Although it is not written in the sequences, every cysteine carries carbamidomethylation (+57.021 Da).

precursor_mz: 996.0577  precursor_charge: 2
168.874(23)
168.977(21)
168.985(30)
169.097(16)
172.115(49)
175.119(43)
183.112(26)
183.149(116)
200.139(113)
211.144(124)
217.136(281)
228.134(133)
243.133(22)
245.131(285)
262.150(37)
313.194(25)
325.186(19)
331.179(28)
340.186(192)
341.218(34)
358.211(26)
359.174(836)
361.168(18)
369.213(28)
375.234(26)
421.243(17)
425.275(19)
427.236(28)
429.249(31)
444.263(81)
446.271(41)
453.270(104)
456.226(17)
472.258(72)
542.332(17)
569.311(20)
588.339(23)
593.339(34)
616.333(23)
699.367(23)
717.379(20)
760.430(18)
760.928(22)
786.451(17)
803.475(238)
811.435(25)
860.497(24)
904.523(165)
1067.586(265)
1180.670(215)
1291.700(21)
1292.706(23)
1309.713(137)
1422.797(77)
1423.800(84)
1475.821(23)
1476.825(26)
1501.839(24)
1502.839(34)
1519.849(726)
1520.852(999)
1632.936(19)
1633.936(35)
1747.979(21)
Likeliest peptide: MLNLPLELYTPIFAISR
Estimated probability: 0.99
Alternative assignments: none found
Mods: none
Intensity explained: 93%
Protein: Citrate synthase (Cthe_3027, A3DJU4)
Residues whose order the peaks leave open: M1-L2, P11-I12
Annotation:
y(1)+: 175.12
y(2)+: 262.15
y(3)+: 375.23
y(4)+: 446.27
y(5)+: 593.34
y(7)+: 803.48
y(8)+: 904.52
y(9)+: 1067.59
y(10)+: 1180.67
y(11)+: 1309.71
y(12)+: 1422.80
y(13)+: 1519.85
y(13)++: 760.43
y(14)+: 1632.94
b(2)+: 245.13
b(3)+: 359.17
b(4)+: 472.26
b(5)+: 569.31
b(7)+: 811.44
y(3)-NH3+: 358.21
y(4)-NH3+: 429.25
y(7)-NH3+: 786.45
y(11)-H2O+: 1291.70
y(13)-H2O+: 1501.84
a(2)+: 217.14
a(3)+: 331.18
a(4)+: 444.26
int(LP-CO): 183.15
int(LN-CO): 200.14
int(LP): 211.14
int(LN): 228.13
int(LE): 243.13
int(NLP): 325.19
int(PLE): 340.19
int(LNL): 341.22
int(LPLE): 453.27
int(PIFAI): 542.33
int(PLELY): 616.33
int(PLELYT): 717.38
y(13)++ iso1: 760.93
y(11)-H2O+ iso1: 1292.71
y(12)+ iso1: 1423.80
y(13)-H2O+ iso1: 1502.84
y(13)+ iso1: 1520.85
y(14)+ iso1: 1633.94

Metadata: Experimental condition: organism: SEM1b microbial consortium (Ruminiclostridium thermocellum, Coprothermobacter proteolyticus, Methanothermobacter thermautotrophicus and others); material: cells from culture; medium: spruce cellulose medium; time: 18 h. The protease used was trypsin. Which instrument and fragmentation? Q Exactive and HCD.